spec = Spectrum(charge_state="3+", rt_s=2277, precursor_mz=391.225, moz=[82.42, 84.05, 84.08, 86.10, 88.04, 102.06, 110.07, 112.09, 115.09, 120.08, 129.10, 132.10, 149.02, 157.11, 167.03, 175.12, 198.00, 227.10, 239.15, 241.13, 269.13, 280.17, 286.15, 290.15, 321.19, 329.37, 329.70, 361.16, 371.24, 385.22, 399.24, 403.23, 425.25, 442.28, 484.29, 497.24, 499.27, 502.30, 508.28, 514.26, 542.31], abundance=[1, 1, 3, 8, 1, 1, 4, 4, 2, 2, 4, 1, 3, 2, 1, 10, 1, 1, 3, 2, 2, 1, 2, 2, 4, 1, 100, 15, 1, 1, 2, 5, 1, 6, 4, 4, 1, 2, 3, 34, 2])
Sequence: REIDVRIDR (confidence 60%); or REIDVRLDR (confidence 35%)
Mass alone cannot separate the I and L versions.
Neutral mass: 1170.653 Da
Peak labels for the first candidate: imm(E-H2O) (84.05); imm(L/I) (86.10); imm(D) (88.04); imm(E) (102.06); imm(R-NH3) (112.09); y1-H2O (157.11); y1 (175.12); b2-NH3 (269.13); y4²⁺ (280.17); b2 (286.15); y2 (290.15); y5-NH3²⁺ (321.19); y5²⁺ (329.70); a3 (371.24); b6²⁺ (385.22); b3 (399.24); y3 (403.23); IDVR internal (484.29); b4-NH3 (497.24); b8²⁺ (499.27); y8²⁺ (508.28); b4 (514.26); y4-NH3 (542.31)

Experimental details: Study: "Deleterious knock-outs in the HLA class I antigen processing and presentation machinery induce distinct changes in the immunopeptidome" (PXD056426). This one is from Homo sapiens. Sample conditions: strain: HAP1; material: cultured cells; extract: HLA class I immunopeptides (W6/32 immunoprecipitation). There was no protease digestion in this experiment. The fragmentation method was HCD, and the measurements were made on Q Exactive HF.